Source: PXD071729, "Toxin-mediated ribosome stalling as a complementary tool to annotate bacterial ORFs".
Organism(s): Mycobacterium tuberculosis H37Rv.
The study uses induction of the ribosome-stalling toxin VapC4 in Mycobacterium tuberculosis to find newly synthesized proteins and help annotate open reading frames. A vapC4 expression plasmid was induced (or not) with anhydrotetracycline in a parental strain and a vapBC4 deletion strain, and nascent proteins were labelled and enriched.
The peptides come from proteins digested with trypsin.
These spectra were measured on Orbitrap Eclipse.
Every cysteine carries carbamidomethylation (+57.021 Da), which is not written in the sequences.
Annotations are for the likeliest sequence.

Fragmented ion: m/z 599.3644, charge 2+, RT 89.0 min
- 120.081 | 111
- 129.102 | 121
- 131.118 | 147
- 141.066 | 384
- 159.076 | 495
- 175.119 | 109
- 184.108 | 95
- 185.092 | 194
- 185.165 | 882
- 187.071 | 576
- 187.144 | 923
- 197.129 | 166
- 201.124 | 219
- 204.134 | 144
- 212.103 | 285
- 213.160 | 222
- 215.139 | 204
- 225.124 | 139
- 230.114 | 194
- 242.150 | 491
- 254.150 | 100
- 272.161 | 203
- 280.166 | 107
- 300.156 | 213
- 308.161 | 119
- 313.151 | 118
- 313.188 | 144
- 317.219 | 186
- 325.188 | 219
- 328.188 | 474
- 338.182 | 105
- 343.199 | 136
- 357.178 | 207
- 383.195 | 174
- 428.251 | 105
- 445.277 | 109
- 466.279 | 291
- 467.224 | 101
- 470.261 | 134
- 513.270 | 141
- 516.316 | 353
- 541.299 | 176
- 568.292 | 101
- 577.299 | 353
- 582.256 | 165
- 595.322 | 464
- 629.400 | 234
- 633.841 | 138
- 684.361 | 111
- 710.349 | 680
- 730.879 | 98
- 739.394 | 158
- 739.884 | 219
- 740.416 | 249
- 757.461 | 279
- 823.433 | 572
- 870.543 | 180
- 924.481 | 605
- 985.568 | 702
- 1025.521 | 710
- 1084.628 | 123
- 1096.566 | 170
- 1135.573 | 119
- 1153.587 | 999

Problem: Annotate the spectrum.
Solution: 204.134 = y2 +GK, 317.219 = y3 +L, 445.277 = y4 +Q, 516.316 = y5 +A, 629.400 = y6 +L, 757.461 = y7 +Q, 870.543 = y8 +I, 985.568 = y9 +D, 1084.628 = y10 +V, 213.160 = b2 +IV, 328.188 = b3 +D, 129.102 = y1-H2O, 428.251 = y4-NH3, 185.165 = a2, 313.188 = internal-QLA, 357.178 = internal-DIQ, 470.261 = internal-DIQL

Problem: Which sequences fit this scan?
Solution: IVDIQLAQLGK
Est. probability: 99%
Another precursor seems to contribute: GELQTIGATTLDEYRK/3 at m/z 598.98, with 187.071 = b2, 300.156 = b3, 466.279 = y3, 595.322 = y4, 710.349 = y5, 823.433 = y6, 924.481 = y7, 1096.566 = y9, 1153.587 = y10